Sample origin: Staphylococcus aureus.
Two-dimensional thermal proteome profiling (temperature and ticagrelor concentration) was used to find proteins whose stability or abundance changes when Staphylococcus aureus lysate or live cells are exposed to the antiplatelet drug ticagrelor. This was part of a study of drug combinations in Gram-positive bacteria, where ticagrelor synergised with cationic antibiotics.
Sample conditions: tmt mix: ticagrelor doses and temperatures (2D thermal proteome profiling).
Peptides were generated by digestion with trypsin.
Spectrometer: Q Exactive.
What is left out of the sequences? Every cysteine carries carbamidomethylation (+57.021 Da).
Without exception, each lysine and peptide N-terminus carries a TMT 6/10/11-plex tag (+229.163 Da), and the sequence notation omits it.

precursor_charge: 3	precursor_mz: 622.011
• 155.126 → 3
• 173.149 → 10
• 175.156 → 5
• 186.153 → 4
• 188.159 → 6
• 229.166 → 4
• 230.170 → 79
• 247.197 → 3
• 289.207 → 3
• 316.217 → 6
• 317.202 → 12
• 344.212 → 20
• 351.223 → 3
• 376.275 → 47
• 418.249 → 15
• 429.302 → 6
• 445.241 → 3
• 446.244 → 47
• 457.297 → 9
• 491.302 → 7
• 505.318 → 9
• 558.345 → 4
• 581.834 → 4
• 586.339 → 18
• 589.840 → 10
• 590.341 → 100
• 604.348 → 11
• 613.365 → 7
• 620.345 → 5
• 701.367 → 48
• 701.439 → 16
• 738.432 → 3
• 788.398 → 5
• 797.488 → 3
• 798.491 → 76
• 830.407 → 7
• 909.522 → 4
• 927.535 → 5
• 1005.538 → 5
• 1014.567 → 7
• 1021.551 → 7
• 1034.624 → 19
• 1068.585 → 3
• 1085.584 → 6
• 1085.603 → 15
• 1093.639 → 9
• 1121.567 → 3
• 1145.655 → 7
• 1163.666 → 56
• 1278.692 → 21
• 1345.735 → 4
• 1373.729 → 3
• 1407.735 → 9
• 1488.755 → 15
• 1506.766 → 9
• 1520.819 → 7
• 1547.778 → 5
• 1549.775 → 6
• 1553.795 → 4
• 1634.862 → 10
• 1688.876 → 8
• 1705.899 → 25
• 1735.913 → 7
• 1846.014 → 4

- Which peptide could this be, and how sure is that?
  1) NLEN[+0.9840]EGKEDK - high, 99%

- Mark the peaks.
  intact tag (230.170); y6 (1163.666); b4 (701.367); y1 (376.275); y7 (1278.692); b1 (344.212); y5 (1034.624); b3 (586.339); b9 (1488.755); b2 (457.297); y8 (1407.735); y2 (491.302); b5 (830.407); y6-H2O (1145.655); y9 (1520.819); a2 (429.302); a1 (316.217); y3 (620.345); a3 (558.345); a8 (1345.735); b8 (1373.729)

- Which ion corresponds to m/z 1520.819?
  The m/z 1520.819 peak is y9, meaning the last 9 residues (LENEGKEDK), charge 1+.

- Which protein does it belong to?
  UPF0337 protein SAV0840 (SAV0840, Q99VG5), residues 26 to 35.

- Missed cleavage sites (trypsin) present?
  1 skipped, after K7.

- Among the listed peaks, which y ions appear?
  y1, y2, y3, y5, y6, y7, y8 and y9.